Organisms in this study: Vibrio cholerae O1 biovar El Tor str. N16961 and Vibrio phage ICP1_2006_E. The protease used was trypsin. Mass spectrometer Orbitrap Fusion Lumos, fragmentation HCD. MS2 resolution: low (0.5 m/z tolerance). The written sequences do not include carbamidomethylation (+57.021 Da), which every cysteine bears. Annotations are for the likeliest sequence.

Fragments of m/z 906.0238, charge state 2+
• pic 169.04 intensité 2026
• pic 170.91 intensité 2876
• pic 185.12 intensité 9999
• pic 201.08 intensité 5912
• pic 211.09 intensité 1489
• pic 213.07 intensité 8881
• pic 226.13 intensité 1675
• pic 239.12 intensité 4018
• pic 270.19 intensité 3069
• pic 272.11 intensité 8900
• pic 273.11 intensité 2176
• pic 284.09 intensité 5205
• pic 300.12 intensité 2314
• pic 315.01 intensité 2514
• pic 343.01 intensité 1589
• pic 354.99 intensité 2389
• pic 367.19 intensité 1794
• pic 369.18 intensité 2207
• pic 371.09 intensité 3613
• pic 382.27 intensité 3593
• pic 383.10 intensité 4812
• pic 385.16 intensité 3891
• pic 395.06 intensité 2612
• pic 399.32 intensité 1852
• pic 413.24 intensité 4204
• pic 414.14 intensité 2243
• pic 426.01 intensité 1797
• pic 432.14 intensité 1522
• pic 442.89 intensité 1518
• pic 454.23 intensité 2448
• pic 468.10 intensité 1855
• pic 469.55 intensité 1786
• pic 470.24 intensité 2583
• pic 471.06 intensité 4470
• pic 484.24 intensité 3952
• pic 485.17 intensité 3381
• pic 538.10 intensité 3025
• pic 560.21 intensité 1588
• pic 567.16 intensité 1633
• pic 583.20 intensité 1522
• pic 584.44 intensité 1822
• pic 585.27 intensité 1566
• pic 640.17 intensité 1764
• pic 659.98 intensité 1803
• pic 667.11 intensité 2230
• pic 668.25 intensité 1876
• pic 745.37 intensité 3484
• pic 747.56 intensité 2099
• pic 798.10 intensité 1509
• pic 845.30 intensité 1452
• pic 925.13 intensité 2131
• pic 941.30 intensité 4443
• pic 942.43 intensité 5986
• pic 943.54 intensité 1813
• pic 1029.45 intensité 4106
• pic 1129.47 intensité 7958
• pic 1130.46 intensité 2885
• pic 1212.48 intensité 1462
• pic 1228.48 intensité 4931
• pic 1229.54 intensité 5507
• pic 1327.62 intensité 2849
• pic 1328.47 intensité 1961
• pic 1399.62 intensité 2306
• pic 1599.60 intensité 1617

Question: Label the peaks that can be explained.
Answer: y5 560.21, y7 +GQ 745.37, y9 +PV 941.30, y9 2+ 471.06, y11 +TS 1129.47, y12 +V 1228.48, y13 +V 1327.62, b2 +VI 213.07, b3 +A 284.09, b4 +E 413.24, b5 +A 484.24, b6 +V 583.20, b4-H2O 395.06, a2 185.12, a4 385.16, y11 iso1 1130.46, y13 iso1 1328.47

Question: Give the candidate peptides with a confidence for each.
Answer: VIAEAVVTSPVGQEGVKK [0.99]